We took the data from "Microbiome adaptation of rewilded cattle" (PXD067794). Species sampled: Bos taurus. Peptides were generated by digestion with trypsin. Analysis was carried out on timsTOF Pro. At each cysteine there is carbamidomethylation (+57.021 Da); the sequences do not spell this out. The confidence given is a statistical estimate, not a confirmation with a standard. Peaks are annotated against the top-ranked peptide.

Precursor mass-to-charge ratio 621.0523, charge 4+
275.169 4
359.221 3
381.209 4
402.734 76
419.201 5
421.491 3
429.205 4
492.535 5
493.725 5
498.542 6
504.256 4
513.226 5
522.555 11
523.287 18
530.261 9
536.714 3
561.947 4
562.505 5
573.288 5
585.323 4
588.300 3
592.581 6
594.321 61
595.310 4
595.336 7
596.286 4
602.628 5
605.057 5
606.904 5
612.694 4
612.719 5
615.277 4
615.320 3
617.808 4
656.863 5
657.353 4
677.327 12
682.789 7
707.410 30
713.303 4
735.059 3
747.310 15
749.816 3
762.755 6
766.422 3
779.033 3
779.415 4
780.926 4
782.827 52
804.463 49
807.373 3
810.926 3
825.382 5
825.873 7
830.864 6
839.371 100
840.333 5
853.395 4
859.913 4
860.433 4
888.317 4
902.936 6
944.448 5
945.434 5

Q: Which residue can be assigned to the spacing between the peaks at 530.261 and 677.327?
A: The gap is 147.066, which matches phenylalanine (F), residue mass 147.068.

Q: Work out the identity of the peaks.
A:
| m/z | ion |
|---|---|
| 275.169 | y2 |
| 523.287 | y4 |
| 594.321 | y5 |
| 707.410 | y6 |
| 804.463 | y7 |
| 402.734 | y7 2+ |
| 779.415 | y14 2+ |
| 573.288 | y15 3+ |
| 902.936 | y16 2+ |
| 429.205 | b4 |
| 530.261 | b5 |
| 677.327 | b6 |
| 682.789 | b12 2+ |
| 747.310 | b13 2+ |
| 498.542 | b13 3+ |
| 782.827 | b14 2+ |
| 839.371 | b15 2+ |
| 944.448 | b17 2+ |
| 779.033 | b21 3+ |
| 513.226 | b5-NH3 |
| 830.864 | b15-NH3 2+ |
| 605.057 | prec-CH4SO 4+ |

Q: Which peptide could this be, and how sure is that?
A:
1) KQGDTFSCM[Oxidation]VGHEALPLAFTQK (90%)
2) KQGDTFSCMVGH[Oxidation]EALPLAFTQK (10%)

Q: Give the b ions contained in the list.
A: b4, b5, b6, b12, b13, b14, b15, b17 and b21.